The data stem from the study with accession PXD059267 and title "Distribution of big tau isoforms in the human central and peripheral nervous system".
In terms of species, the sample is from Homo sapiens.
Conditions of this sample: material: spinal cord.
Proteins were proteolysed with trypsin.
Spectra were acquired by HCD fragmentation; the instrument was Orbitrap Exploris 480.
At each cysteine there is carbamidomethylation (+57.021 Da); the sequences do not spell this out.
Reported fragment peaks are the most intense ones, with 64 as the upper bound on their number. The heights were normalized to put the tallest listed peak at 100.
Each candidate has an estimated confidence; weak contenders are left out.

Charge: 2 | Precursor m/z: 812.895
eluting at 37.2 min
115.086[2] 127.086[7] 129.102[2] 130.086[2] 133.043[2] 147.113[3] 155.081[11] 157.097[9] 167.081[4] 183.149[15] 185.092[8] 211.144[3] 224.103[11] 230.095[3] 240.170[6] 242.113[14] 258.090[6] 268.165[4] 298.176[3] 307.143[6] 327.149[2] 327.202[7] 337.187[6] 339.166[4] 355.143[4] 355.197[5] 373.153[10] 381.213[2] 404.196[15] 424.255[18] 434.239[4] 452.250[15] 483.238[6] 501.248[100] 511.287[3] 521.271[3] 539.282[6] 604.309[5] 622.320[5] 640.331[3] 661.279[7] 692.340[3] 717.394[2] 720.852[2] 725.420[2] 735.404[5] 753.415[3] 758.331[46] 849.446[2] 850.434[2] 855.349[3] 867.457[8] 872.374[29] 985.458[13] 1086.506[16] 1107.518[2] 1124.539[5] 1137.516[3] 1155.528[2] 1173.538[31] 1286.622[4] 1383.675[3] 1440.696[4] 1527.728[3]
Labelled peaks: y1 147.11; y2 307.14; y3 404.20; y4 501.25; y5 661.28; y6 758.33; y7 872.37; y8 985.46; y9 1086.51; y10 1173.54; y11 1286.62; y12 1383.68; y12 2+ 692.34; y13 1440.70; y13 2+ 720.85; y14 1527.73; b2 185.09; b3 242.11; b4 339.17; b5 452.25; b6 539.28; b7 640.33; b8 753.42; b9 867.46; b11 1124.54; y1-H2O 129.10; y1-NH3 130.09; y4-H2O 483.24; y7-NH3 855.35; y10-H2O 1155.53; b2-H2O 167.08; b3-H2O 224.10; b5-H2O 434.24; b6-H2O 521.27; b7-H2O 622.32; b8-H2O 735.40; b9-H2O 849.45; b9-NH3 850.43; b11-NH3 1107.52; a2 157.10; a5 424.26; a6 511.29; a8 725.42; int. GP-CO 127.09; int. GP 155.08; int. PI-CO 183.15; int. PI 211.14; int. PC-CO 230.10; int. PC 258.09; int. GPI 268.17; int. PIS 298.18; int. PCP 355.14; int. SGPI 355.20; imm(C(cam)) 133.04
Putative peptide: PSGPISTINPCPPCK
Reliability: very high
Also possible: none in contention
Elemental formula: C69H113N19O22S2
Intensity explained: 92%
Bond coverage: 14 of 14
Measured neutral mass: 1623.775 Da
Residues whose order the peaks leave open: none